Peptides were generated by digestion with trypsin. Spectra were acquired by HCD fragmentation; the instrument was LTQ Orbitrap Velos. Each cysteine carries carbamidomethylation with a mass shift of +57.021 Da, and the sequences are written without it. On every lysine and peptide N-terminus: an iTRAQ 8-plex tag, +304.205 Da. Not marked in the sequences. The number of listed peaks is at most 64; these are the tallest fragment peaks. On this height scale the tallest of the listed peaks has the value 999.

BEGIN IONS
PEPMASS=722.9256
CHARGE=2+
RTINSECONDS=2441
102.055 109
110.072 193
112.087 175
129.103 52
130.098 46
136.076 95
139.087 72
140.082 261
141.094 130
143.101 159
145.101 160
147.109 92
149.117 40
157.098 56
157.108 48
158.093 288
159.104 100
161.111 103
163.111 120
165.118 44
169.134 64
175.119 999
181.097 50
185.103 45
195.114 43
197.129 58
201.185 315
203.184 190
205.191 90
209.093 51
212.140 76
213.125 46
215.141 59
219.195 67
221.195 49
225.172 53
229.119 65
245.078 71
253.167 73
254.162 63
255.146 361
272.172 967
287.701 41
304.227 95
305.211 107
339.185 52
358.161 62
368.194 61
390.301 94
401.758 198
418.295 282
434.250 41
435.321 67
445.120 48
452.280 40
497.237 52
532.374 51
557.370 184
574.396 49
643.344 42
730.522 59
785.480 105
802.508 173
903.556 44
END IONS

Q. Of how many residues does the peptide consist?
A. Residue count: 9.

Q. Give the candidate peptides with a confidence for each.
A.
1. IRIDELEPR (firm)

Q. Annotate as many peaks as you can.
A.
m/z 175.119: y1
m/z 272.172: y2
m/z 255.146: y2-17
m/z 158.093: y1-17
m/z 418.295: b1
m/z 401.758: b4(2+)
m/z 557.370: b2-17
m/z 112.087: imm(R-17)
m/z 802.508: b4
m/z 102.055: imm(E)
m/z 305.211: whole tag
m/z 785.480: b4-17
m/z 390.301: a1
m/z 245.078: int(DE)
m/z 229.119: int(ID)
m/z 254.162: y2-18
m/z 358.161: int(IDE)
m/z 574.396: b2
m/z 157.108: y1-18
m/z 643.344: y5

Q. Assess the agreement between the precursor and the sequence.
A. Compared with the calculated m/z (722.9249), the error amounts to +1.0 ppm.

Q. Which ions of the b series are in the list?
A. b1, b2 and b4.

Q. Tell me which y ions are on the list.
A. y1, y2 and y5.

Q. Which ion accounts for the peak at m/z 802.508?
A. At m/z 802.508: b4, corresponding to the first 4 residues (IRID), charge 1+.